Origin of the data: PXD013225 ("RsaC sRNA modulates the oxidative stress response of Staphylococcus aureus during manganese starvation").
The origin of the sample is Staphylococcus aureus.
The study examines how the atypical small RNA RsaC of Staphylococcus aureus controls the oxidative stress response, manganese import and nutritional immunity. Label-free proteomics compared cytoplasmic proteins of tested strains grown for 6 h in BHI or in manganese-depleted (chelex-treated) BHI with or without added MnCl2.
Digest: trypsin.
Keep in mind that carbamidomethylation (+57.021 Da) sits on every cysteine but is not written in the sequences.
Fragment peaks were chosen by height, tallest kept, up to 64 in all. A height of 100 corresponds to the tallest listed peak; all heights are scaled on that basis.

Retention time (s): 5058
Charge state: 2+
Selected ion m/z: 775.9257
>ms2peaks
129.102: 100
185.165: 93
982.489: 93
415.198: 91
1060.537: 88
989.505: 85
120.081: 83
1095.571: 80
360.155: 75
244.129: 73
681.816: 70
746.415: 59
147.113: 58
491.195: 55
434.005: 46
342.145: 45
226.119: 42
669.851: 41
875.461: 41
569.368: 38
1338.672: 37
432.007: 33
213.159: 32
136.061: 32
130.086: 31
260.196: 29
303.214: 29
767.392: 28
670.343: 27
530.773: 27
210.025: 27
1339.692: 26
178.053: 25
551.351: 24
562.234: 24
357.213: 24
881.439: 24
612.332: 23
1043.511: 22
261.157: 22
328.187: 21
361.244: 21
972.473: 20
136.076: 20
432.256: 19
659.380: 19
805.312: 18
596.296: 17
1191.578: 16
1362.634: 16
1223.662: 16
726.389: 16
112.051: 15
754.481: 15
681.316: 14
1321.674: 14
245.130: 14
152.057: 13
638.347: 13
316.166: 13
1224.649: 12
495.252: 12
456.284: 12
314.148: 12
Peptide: VIDKLTNENYTIK 0.99
PTMs: none | Elemental formula: C69H115N17O23 | Calculated monoisotopic mass: 1549.8352 Da | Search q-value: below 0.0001 | Protein: Aerobic glycerol-3-phosphate dehydrogenase (glpD, Q99UH2) | Location: 210-222 | Stretches of unproven order: N9-Y10
Annotation: 129.102 [y1-H2O], 130.086 [y1-NH3], 136.076 [Imm-Y], 147.113 [y1], 185.165 [a2], 213.159 [b2], 260.196 [y2], 328.187 [b3], 357.213 [int IDK], 361.244 [y3], 456.284 [b4], 551.351 [b5-H2O], 569.368 [b5], 612.332 [y10++], 638.347 [y5], 669.851 [y11++], 726.389 [y12++], 767.392 [y6], 881.439 [y7], 982.489 [y8], 1095.571 [y9], 1223.662 [y10], 1321.674 [y11-NH3], 1338.672 [y11]